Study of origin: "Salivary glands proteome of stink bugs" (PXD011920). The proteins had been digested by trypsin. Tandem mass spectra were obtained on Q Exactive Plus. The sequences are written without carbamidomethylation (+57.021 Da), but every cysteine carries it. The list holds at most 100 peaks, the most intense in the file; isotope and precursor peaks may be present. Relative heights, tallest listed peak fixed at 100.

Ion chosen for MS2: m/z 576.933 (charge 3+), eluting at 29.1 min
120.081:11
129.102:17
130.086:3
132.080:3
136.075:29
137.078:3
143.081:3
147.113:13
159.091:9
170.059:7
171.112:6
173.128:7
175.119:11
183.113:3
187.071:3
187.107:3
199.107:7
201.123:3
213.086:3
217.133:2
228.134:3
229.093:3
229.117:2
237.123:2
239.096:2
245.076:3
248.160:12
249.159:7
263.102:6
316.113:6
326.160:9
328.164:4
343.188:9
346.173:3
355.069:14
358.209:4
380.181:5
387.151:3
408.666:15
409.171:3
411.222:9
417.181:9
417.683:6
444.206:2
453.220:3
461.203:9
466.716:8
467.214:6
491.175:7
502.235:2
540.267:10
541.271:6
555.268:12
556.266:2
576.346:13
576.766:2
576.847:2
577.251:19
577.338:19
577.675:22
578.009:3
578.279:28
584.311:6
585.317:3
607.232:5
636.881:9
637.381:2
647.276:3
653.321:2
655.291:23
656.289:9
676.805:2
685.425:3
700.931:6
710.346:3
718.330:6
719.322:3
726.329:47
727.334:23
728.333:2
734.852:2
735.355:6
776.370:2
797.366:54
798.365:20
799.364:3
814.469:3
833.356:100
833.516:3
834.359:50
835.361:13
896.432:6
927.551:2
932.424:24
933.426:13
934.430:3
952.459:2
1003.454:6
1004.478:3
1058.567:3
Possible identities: {"WRPDYDVAADEYTK": "99%"}
Mods: none
Elemental formula: C78H109N19O26
Share of listed intensity explained: 67%
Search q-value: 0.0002
Marked peaks: 147.113 -> y1, 248.160 -> y2, 411.222 -> y3, 540.267 -> y4, 655.291 -> y5, 726.329 -> y6, 797.366 -> y7, 896.432 -> y8, 343.188 -> b2, 555.268 -> b4, 718.330 -> b5, 833.356 -> b6, 417.181 -> b6^2+, 932.424 -> b7, 466.716 -> b7^2+, 1003.454 -> b8, 502.235 -> b8^2+, 129.102 -> y1-H2O, 130.086 -> y1-NH3, 326.160 -> b2-NH3, 408.666 -> b6-NH3^2+, 143.081 -> int AA, 171.112 -> int VA, 187.071 -> int AD, 213.086 -> int PD, 245.076 -> int DE, 316.113 -> int ADE, 387.151 -> int AADE, 491.175 -> int PDYD, 136.075 -> immonium Y, 159.091 -> immonium W, 137.078 -> immonium Y isotope, 409.171 -> b6-NH3^2+ isotope, 417.683 -> b6^2+ isotope, 467.214 -> b7^2+ isotope, 541.271 -> y4 isotope, 556.266 -> b4 isotope, 656.289 -> y5 isotope, 727.334 -> y6 isotope, 728.333 -> y6 2nd isotope, 798.365 -> y7 isotope, 799.364 -> y7 2nd isotope, 834.359 -> b6 isotope, 835.361 -> b6 2nd isotope, 933.426 -> b7 isotope, 934.430 -> b7 2nd isotope